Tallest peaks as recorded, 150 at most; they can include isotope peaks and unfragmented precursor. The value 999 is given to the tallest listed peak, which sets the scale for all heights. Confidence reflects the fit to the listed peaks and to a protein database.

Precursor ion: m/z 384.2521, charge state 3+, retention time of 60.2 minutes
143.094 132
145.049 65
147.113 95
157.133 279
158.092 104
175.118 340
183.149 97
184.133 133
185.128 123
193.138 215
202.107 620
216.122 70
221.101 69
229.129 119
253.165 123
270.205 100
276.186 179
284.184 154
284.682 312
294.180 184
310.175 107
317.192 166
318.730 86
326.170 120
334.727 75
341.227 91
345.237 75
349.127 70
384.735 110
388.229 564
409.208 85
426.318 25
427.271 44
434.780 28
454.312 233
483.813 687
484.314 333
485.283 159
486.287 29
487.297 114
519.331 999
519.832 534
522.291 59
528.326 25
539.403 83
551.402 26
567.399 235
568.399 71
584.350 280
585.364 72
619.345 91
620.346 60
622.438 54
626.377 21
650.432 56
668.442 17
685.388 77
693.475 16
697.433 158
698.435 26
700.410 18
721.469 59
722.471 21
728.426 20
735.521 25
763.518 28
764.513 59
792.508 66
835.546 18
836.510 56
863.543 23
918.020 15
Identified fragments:
y1 +R	175.118
y3 +AA	317.192
y4 +A	388.229
y5 +V	487.297
y6 +P	584.350
y7 +L	697.433
y8^2+ +R	427.271
y9^2+ +L	483.813
y10^2+ +A	519.331
b2 +LA	185.128
b4 +LR	454.312
b5 +L	567.399
b7 +PV	763.518
y1-17	158.092
y2-17	229.129
y8-17	836.510
a2	157.133
a4	426.318
a5	539.403
a7	735.521
int ALR	341.227
y9^2+ iso1	484.314
y10^2+ iso1	519.832
b5 iso1	568.399
y7 iso1	698.435
Leading candidate: LALRLPVAAAR
Confidence: 99%
Competing matches: nothing close
Modifications: none
Precursor mass error: -0.1 ppm
Intensity explained: 57%
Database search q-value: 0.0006
Precursor neutral mass: 1149.734 Da
Residues the ladder does not order: none

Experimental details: Recorded for this sample: organism: Homo sapiens (ancient); material: dental calculus; extract: demineralized, SP3 protein extraction. Proteins were proteolysed with trypsin. Spectra were acquired on Q Exactive.